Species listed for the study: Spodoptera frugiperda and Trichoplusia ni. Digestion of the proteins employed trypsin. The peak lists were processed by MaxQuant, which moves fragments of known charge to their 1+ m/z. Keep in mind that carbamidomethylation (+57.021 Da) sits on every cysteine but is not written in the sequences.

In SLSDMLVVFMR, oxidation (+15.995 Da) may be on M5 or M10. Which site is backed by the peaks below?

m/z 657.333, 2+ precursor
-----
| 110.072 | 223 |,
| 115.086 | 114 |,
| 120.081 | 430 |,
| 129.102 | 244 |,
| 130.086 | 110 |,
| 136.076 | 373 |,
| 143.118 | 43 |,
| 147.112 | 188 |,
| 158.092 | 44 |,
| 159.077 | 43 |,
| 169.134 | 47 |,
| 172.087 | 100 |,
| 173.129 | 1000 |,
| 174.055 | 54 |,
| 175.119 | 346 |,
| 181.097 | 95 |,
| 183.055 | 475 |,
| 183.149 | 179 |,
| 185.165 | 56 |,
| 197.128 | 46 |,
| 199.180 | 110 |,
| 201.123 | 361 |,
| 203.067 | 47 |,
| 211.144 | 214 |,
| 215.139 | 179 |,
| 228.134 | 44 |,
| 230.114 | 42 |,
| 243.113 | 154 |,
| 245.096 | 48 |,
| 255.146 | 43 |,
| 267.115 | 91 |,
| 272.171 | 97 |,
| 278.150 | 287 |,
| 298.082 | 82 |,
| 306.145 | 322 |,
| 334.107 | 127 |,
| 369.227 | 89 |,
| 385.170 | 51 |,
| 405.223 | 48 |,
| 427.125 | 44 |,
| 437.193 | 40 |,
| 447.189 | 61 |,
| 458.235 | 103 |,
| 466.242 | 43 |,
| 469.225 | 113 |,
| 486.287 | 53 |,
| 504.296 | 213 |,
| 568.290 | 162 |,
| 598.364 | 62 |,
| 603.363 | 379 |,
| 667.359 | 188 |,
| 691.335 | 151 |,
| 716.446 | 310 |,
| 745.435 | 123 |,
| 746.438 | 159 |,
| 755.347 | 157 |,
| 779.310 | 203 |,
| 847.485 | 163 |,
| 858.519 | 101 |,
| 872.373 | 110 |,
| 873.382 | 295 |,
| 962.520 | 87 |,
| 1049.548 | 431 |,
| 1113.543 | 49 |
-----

Looking at y3 at 469.225, y4 at 568.290 and y5 at 667.359, the match is with M10, not with M5. The residue carrying it is M10: SLSDMLVVFM(+15.99)R.

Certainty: 0.99
Labelled peaks: 120.08 (Imm-F), 158.09 (y1-NH3), 173.13 (a2), 175.12 (y1), 201.12 (b2), 334.11 (internal-SDM), 385.17 (b4-H2O), 405.22 (y3-CH4SO), 447.19 (internal-LSDM), 469.23 (y3), 504.30 (y4-CH4SO), 568.29 (y4), 603.36 (y5-CH4SO), 667.36 (y5), 716.45 (y6-CH4SO), 847.49 (y7-CH4SO), 1049.55 (y9-CH4SO), 1113.54 (y9)